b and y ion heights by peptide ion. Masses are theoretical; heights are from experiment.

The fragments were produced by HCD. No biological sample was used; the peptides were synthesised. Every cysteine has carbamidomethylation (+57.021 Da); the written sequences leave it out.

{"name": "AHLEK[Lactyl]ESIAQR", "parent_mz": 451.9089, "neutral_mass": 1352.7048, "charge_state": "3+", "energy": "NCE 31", "productMz": [175.119, 187.611, 209.103, 226.119, 303.178, 322.187, 374.215, 390.698, 434.214, 451.230, 452.248, 487.299, 490.756, 526.275, 574.331, 590.304, 651.346, 703.373, 780.389, 867.421, 1145.616], "RelativeIntensity": [25, 1, 8, 4, 7, 5, 23, 1, 10, 6, 100, 9, 1, 1, 10, 1, 4, 3, 3, 1, 1], "ion": ["y_1", "y_3++", "b_2", "b_4++", "y_2", "b_3", "y_3", "b_6++", "b_7++", "b_4", "y_7++", "y_4", "b_8++", "b_9++", "y_5", "b_10++", "b_5", "y_6", "b_6", "b_7", "y_9"]}

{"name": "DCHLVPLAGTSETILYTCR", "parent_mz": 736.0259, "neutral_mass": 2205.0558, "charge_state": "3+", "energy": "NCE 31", "productMz": [175.119, 276.065, 335.150, 361.668, 413.124, 436.197, 453.729, 482.239, 526.208, 532.763, 576.279, 599.261, 622.303, 625.276, 640.801, 686.332, 691.324, 712.345, 722.329, 742.874, 747.867, 791.401, 804.409, 825.429, 835.413, 906.450, 926.476, 936.464, 963.472, 1016.479, 1055.519, 1064.519, 1142.551, 1151.551, 1243.599, 1300.620, 1381.642, 1484.741, 1581.794], "RelativeIntensity": [100, 1, 9, 2, 10, 30, 8, 17, 32, 17, 8, 57, 6, 60, 2, 1, 7, 70, 3, 1, 1, 63, 5, 27, 20, 11, 27, 6, 15, 2, 10, 3, 14, 1, 1, 5, 1, 2, 1], "ion": ["y_1", "b_2", "y_2", "b_6++", "b_3", "y_3", "b_8++", "b_9++", "b_4", "b_10++", "b_11++", "y_4", "y_10++", "b_5", "b_12++", "y_12++", "b_13++", "y_5", "b_6", "y_13++", "b_14++", "y_14++", "b_15++", "y_6", "b_7", "b_8", "y_7", "b_17++", "b_9", "b_18++", "y_8", "b_10", "y_9", "b_11", "y_10", "y_11", "b_13", "y_13", "y_14"]}

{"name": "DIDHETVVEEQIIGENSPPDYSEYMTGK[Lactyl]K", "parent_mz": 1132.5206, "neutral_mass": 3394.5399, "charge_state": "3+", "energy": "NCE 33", "productMz": [147.113, 505.298, 636.339, 695.813, 744.340, 799.402, 810.363, 909.431, 1015.477, 1038.474, 1115.023, 1167.516, 1295.575, 1390.620, 1408.659, 1487.672], "RelativeIntensity": [67, 46, 32, 48, 100, 32, 69, 74, 39, 83, 29, 41, 81, 39, 51, 95], "ion": ["y_1", "y_4", "y_5", "y_11++", "y_12++", "y_6", "b_7", "b_8", "y_8", "b_9", "y_19++", "b_10", "b_11", "y_11", "b_12", "y_12"]}

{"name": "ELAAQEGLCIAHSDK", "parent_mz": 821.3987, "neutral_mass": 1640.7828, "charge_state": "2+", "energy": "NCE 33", "productMz": [147.113, 243.134, 314.171, 385.208, 1257.589, 1328.626, 1399.663], "RelativeIntensity": [41, 9, 27, 12, 76, 50, 100], "ion": ["y_1", "b_2", "b_3", "b_4", "y_11", "y_12", "y_13"]}